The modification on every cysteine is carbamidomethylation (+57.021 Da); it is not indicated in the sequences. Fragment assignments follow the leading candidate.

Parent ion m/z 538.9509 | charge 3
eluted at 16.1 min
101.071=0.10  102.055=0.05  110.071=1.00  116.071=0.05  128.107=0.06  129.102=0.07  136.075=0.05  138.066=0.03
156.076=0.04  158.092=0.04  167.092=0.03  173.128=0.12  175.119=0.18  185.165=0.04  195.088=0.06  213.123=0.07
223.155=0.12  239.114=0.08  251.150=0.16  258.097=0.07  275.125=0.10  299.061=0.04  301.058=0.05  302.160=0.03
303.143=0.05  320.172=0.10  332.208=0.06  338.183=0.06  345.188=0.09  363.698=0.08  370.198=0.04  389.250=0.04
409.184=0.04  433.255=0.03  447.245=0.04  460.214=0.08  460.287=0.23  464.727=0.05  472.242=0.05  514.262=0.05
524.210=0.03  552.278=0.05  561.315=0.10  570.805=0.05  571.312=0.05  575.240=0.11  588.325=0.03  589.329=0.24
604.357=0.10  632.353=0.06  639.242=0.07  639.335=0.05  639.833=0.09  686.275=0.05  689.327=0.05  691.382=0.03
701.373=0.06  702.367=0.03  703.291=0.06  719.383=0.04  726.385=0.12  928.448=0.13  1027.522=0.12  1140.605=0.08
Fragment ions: {"175.119": "y1 +R", "389.250": "y3 +TL", "460.287": "y4 +A", "589.329": "y5 +E", "726.385": "y6 +H", "363.698": "y6 2+", "928.448": "y8 +SD", "464.727": "y8 2+", "1027.522": "y9 +V", "514.262": "y9 2+", "1140.605": "y10 +L", "570.805": "y10 2+", "639.335": "y11 2+ +H", "472.242": "y12 3+ +H", "338.183": "b3 +VTH", "588.325": "b5 +HL", "158.092": "y1-NH3", "320.172": "b3-H2O", "173.128": "a2", "223.155": "int. HL-CO", "239.114": "int. TH", "251.150": "int. HL", "275.125": "int. HH", "102.055": "immonium E", "110.071": "immonium H", "571.312": "y10 2+ M+1"}
Putative peptide: VTHHLVSDHEATLR
Reliability: 99%
PTMs: none
Calculated mass: 1613.8274 Da
Precursor neutral mass: 1613.831 Da
Stretches of unproven order: V1-T2, S7-D8, T12-L13

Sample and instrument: Sample origin: Homo sapiens. Conditions of this sample: strain: EBV-transformed B-lymphoblastoid cell line; material: cells; medium: RPMI with 10% fetal calf serum; extract: HLA-DQ bound peptides, anti-DQ affinity purification and acid elution; method: nano-LC C18, Q Exactive data-dependent acquisition, positive mode. Spectra were acquired by HCD fragmentation.